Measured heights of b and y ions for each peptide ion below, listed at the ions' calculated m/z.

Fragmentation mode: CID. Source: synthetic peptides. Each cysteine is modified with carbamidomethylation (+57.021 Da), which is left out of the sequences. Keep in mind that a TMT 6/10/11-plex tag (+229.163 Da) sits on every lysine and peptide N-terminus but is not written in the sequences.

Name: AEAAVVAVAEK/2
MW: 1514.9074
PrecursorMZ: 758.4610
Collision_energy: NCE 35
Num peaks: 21
301.207 214 b_1
376.276 856 y_1
430.250 464 b_2
501.287 392 b_3
505.318 428 y_2
543.840 178 y_9++
572.324 785 b_4
576.355 892 y_3
671.393 999 b_5
675.424 464 y_4
746.461 749 y_5
770.461 428 b_6
841.498 500 b_7
845.529 571 y_6
940.567 285 b_8
944.598 214 y_7
1011.604 178 b_9
1015.635 214 y_8
1086.672 285 y_9
1140.646 107 b_10
1215.715 71 y_10

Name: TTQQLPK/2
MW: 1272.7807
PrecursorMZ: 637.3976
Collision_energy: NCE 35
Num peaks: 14
331.218 110 b_1
357.739 10 y_4++
376.276 190 y_1
432.266 90 b_2
472.292 60 y_6++
473.328 999 y_2
560.324 180 b_3
586.413 170 y_3
688.383 490 b_4
714.471 120 y_4
801.467 599 b_5
842.530 70 y_5
898.520 40 b_6
943.577 150 y_6

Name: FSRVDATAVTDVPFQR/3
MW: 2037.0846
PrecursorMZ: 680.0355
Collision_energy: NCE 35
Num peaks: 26
310.690 30 b_3++
377.239 10 b_1
417.737 320 b_5++
453.256 30 b_6++
481.259 20 y_8++
503.780 40 b_7++
539.298 110 b_8++
547.299 130 y_4
588.832 90 b_9++
620.372 10 b_3
639.356 70 b_10++
646.367 509 y_5
696.870 999 b_11++
746.404 100 b_12++
761.394 40 y_6
794.930 10 b_13++
831.434 20 y_15++
862.442 80 y_7
868.464 20 b_14++
905.504 20 b_6
932.494 40 b_15++
961.510 40 y_8
1032.547 20 y_9
1077.589 20 b_8
1133.595 20 y_10
1204.632 90 y_11

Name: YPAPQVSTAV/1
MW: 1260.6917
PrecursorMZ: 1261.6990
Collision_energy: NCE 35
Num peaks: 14
377.203 10 y_4
393.234 170 b_1
476.271 30 y_5
490.286 80 b_2
561.323 539 b_3
658.376 20 b_4
701.383 519 y_7
772.420 30 y_8
786.435 500 b_5
869.473 999 y_9
885.503 699 b_6
972.535 410 b_7
1073.583 519 b_8
1144.620 869 b_9

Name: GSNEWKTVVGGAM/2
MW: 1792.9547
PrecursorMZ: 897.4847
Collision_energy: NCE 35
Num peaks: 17
488.267 49 b_3
580.827 244 b_6++
589.334 73 y_9++
617.309 195 b_4
631.351 487 b_7++
680.885 999 b_8++
730.419 512 b_9++
758.930 268 b_10++
787.441 634 b_11++
803.389 49 b_5
822.959 901 b_12++
991.581 49 y_8
1160.646 49 b_6
1177.660 97 y_9
1261.694 24 b_7
1306.703 24 y_10
1360.763 49 b_8

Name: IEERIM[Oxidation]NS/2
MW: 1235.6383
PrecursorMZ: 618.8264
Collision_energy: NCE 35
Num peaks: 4
472.297 999 b_2
566.305 333 b_7++
601.339 999 b_3
765.356 333 y_6

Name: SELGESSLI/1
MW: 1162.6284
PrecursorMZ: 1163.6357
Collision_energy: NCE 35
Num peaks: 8
446.245 250 b_2
559.329 220 b_3
616.350 200 b_4
718.398 20 y_7
745.393 699 b_5
832.425 430 b_6
919.457 739 b_7
1032.541 999 b_8

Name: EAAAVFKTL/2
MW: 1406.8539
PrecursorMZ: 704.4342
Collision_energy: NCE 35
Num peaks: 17
359.213 360 b_1
418.776 10 y_5++
430.250 310 b_2
489.813 30 y_7++
501.287 400 b_3
525.331 10 y_8++
572.324 509 b_4
588.363 999 b_7++
590.407 260 y_3
638.887 789 b_8++
671.393 470 b_5
737.476 470 y_4
818.461 190 b_6
836.544 320 y_5
907.581 330 y_6
978.619 260 y_7
1049.656 350 y_8

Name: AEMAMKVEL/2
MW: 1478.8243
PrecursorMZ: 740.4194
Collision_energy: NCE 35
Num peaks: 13
301.207 70 b_1
430.250 160 b_2
561.290 649 b_3
610.351 470 b_7++
632.328 120 b_4
674.872 999 b_8++
717.471 110 y_4
763.368 80 b_5
848.511 90 y_5
919.548 150 y_6
1050.589 160 y_7
1120.626 10 b_6
1179.631 90 y_8

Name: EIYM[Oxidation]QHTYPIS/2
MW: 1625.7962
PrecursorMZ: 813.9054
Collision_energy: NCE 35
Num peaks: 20
316.187 100 y_3
359.213 20 b_1
472.297 20 b_2
479.250 80 y_4
524.260 80 b_6++
574.784 190 b_7++
578.261 20 y_9++
580.298 10 y_5
634.803 170 y_10++
635.360 30 b_3
656.316 380 b_8++
704.842 120 b_9++
717.357 70 y_6
761.384 999 b_10++
782.396 899 b_4
910.454 50 b_5
1047.513 80 b_6
1148.561 80 b_7
1268.598 10 y_10
1311.624 190 b_8

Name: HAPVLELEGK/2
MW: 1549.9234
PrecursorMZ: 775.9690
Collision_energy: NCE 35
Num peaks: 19
367.229 280 b_1
376.276 80 y_1
433.297 220 y_2
438.266 450 b_2
557.339 10 y_8++
562.340 90 y_3
592.858 20 y_9++
634.387 60 b_4
675.424 150 y_4
747.471 90 b_5
804.466 80 y_5
876.514 90 b_6
917.551 80 y_6
989.598 70 b_7
1016.619 20 y_7
1113.672 999 y_8
1118.641 160 b_8
1175.662 20 b_9
1184.709 350 y_9

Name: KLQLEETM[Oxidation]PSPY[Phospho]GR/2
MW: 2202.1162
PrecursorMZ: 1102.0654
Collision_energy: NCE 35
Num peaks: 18
572.223 40 y_4
587.428 60 b_1
659.255 20 y_5
700.512 40 b_2
756.308 120 y_6
828.571 40 b_3
903.343 20 y_7
941.655 50 b_4
986.499 10 b_12++
1004.391 110 y_8
1015.010 30 b_13++
1070.697 999 b_5
1199.740 80 b_6
1300.788 50 b_7
1375.560 20 y_11
1447.823 100 b_8
1616.703 20 y_13
1631.908 20 b_10

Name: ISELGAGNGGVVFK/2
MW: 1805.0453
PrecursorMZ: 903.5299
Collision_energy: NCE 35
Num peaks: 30
343.254 350 b_1
376.276 649 y_1
430.286 180 b_2
503.798 10 y_8++
523.344 699 y_2
559.329 959 b_3
567.827 10 y_10++
622.413 629 y_3
672.413 559 b_4
688.890 80 y_12++
721.481 130 y_4
729.434 490 b_5
732.406 140 y_13++
778.502 230 y_5
800.472 500 b_6
835.524 470 y_6
857.493 270 b_7
949.567 190 y_7
971.536 290 b_8
1006.588 579 y_8
1028.557 150 b_9
1077.625 220 y_9
1085.579 330 b_10
1134.647 999 y_10
1184.647 579 b_11
1247.731 579 y_11
1283.716 460 b_12
1376.774 130 y_12
1430.784 290 b_13
1463.806 529 y_13